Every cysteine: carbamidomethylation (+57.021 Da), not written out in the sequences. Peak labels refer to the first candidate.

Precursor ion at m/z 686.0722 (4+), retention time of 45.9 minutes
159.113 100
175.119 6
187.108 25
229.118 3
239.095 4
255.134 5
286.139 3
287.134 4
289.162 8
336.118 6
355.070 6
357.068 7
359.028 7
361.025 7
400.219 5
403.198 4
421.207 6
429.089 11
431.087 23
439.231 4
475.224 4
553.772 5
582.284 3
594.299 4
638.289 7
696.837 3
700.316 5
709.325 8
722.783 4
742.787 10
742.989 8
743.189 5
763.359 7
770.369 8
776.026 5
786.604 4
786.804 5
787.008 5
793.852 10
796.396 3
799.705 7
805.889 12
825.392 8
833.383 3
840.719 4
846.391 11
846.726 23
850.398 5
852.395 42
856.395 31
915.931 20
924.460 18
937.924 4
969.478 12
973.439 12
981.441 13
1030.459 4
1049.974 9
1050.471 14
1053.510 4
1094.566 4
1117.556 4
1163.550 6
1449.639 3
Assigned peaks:
ion	m/z
y1	175.119
y2	289.162
y4	475.224
y5	638.289
y6	709.325
y7	856.395
y8	969.478
y9^2+	553.772
y10	1163.550
y10^2+	582.284
y13^2+	763.359
y16^2+	937.924
y17^2+	981.441
y18^2+	1049.974
y18^3+	700.316
y21^3+	776.026
y22^3+	799.705
y23^3+	833.383
y24^3+	852.395
b2	187.108
a2	159.113
int GTAG	287.134
y18^2+ 13C	1050.471
Call: SVGTAGGIHSFSDSQFGHIFAYGENR
Confidence: very strong, 99%
Modifications: none
Molecular formula: C121H173N35O39
Error: -1.2 ppm
Bond coverage: 17 of 25
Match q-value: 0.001
Neutral mass: 2740.260 Da
Termini: one end was not made by the enzyme
Order not shown by the fragments: S1-V2, G6-I8, F11-D13, S14-F16, G23-E24

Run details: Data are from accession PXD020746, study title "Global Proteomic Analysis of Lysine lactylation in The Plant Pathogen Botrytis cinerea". Conditions of this sample: organism: Botrytis cinerea; strain: B05.10; material: mycelium; genotype: wild type; medium: YEPD; extract: anti-lactyllysine enriched tryptic peptides. Peptides were produced with trypsin as the protease. Instrument = Q Exactive HF; fragmentation = HCD.